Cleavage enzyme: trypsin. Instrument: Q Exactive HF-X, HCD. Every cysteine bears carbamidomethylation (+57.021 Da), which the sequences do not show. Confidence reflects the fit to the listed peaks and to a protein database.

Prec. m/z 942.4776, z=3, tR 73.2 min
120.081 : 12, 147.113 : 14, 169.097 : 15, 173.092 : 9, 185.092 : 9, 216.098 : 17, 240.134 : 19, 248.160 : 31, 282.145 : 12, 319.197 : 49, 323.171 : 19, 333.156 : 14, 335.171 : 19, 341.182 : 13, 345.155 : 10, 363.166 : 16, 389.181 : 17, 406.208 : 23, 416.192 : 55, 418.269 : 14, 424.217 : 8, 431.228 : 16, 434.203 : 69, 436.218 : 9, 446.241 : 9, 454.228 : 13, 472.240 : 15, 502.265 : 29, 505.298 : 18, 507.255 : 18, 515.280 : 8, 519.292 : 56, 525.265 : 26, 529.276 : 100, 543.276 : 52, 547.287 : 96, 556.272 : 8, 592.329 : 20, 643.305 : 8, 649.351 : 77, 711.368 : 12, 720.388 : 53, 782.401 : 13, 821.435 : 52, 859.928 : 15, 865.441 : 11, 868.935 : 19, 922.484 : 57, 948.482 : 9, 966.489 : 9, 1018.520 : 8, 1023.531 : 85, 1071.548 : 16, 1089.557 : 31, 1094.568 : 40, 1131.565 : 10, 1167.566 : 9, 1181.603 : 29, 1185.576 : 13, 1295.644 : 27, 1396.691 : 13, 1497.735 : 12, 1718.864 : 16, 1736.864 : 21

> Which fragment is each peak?
y1 +K = 147.113 | y2 +T = 248.160 | y3 +A = 319.197 | y4 +V = 418.269 | y5 +S = 505.298 | y6 +S = 592.329 | y7 +G = 649.351 | y8 +A = 720.388 | y9 +T = 821.435 | y10 +T = 922.484 | y11 +T = 1023.531 | y12 +A = 1094.568 | y13 +S = 1181.603 | y14 +N = 1295.644 | y15 +T = 1396.691 | y16 +T = 1497.735 | y19 +PAA = 1736.864 | y19^2 = 868.935 | b3 +TGG = 216.098 | b4 +F = 363.166 | b5 +A = 434.203 | b6 +L = 547.287 | b11 = 1018.520 | b12 +A = 1089.557 | y19-H2O = 1718.864 | y19-H2O^2 = 859.928 | y25-NH3^2 = 1131.565 | b4-H2O = 345.155 | b5-H2O = 416.192 | b6-H2O = 529.276 | b12-H2O = 1071.548 | a4 = 335.171 | a5 = 406.208 | a6 = 519.292 | int(AP) = 169.097 | int(TA) = 173.092 | int(AAP) = 240.134 | int(GGFA) = 333.156 | int(TAAP) = 341.182 | int(PTTTA) = 472.240 | int(PTTTAA) = 543.276 | int(PAATTN) = 556.272 | imm(F) = 120.081

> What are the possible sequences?
TGGFALPTTTAAPAATTNSATTTAGSSVATK - secure, 99%

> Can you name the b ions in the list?
b3, b4, b5, b6, b11 and b12.

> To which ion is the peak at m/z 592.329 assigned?
m/z 592.329 is identified as y6, representing the last 6 residues (SSVATK), charge 1+.

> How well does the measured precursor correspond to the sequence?
Using the theoretical m/z of 942.4770, one obtains an error of +0.7 ppm.

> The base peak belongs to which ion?
m/z 529.276 is labelled b6-H2O, which refers to the first 6 residues (TGGFAL), charge 1+ after loss of water.